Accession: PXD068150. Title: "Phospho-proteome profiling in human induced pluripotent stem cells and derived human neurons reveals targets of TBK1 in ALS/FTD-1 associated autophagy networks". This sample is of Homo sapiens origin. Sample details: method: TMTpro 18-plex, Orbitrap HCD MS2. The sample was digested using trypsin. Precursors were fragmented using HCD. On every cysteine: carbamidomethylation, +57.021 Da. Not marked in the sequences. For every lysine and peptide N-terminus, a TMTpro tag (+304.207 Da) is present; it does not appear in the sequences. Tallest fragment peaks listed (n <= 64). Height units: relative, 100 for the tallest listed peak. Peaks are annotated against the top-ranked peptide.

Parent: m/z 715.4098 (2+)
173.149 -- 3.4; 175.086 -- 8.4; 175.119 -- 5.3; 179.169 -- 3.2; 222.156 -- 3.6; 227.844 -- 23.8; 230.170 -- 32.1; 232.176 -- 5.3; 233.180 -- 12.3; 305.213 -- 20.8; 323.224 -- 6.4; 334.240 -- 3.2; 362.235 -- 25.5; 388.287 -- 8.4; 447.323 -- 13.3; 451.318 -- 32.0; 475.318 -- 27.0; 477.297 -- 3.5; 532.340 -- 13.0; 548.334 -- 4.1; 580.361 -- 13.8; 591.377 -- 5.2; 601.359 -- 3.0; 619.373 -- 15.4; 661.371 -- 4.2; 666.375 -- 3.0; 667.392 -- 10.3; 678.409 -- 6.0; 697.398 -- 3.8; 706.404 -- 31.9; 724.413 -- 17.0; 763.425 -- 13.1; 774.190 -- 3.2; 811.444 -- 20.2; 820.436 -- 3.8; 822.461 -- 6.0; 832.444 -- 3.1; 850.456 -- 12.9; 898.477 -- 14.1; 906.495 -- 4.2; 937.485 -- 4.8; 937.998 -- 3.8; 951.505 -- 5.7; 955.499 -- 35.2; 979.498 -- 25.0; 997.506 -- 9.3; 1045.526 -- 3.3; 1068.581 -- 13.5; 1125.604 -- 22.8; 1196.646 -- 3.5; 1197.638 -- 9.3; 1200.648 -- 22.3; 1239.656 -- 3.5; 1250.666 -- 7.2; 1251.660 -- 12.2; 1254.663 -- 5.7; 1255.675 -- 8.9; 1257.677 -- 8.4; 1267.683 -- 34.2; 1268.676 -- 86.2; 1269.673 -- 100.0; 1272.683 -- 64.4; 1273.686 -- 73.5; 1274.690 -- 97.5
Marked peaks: 451.318 = y1, 580.361 = y2, 667.392 = y3, 724.413 = y4, 811.444 = y5, 898.477 = y6, 955.499 = y7, 1068.581 = y8, 362.235 = b1, 475.318 = b2, 532.340 = b3, 619.373 = b4, 706.404 = b5, 763.425 = b6, 850.456 = b7, 979.498 = b8, 937.485 = y7-H2O, 601.359 = b4-H2O, 832.444 = b7-H2O, 334.240 = a1, 447.323 = a2, 591.377 = a4, 678.409 = a5, 822.461 = a7, 951.505 = a8, 305.213 = intact tag
Rank 1: GLGSSGSEK (0.99)
Mods: only the fixed ones; Mass error: -1.3 ppm; Share of listed intensity explained: 35%; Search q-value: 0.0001; Taxon: Homo sapiens; Observed mass: 1428.805 Da